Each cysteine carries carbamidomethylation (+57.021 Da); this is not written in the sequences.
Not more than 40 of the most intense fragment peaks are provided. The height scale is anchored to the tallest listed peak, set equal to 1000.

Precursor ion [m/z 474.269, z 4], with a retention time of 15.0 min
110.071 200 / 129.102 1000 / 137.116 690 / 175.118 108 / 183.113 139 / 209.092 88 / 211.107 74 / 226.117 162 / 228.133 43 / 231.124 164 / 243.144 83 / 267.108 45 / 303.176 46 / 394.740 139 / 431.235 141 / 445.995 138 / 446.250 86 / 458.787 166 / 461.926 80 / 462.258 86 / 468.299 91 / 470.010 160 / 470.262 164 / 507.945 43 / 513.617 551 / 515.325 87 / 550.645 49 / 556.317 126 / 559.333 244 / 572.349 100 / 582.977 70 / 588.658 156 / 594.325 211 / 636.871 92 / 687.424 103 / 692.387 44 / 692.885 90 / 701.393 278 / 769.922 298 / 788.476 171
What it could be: {"LNKHEENLKTKKQQR": "near certain, 99%"}
Modified residues: none | Calculated mass: 1893.0544 Da | Source protein: Large ribosomal subunit protein uL29 (RPL35, P42766) | Position in protein: 95-109 | Measured neutral mass: 1893.047 Da | Order not shown by the fragments: none
Peak assignments:
110.071,immonium H
175.118,y1
211.107,b2-NH3
228.133,b2
243.144,internal NK
267.108,internal HE
303.176,y2
394.740,y6²⁺
431.235,y3
458.787,y7²⁺
470.010,parent-NH3⁴⁺
470.262,parent-NH3⁴⁺ isotope
513.617,y12³⁺
515.325,y8²⁺
556.317,y13³⁺
559.333,y4
572.349,y9²⁺
594.325,y14³⁺
636.871,y10²⁺
687.424,y5
692.387,y11-H2O²⁺
692.885,y11-NH3²⁺
701.393,y11²⁺
769.922,y12²⁺
788.476,y6

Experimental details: Species sampled: Homo sapiens. The sample: material: cell lysate; method: SILAC, Q Exactive; silac pair: MCF-10A vs MCF-7. The digestion used trypsin. Fragmentation: HCD.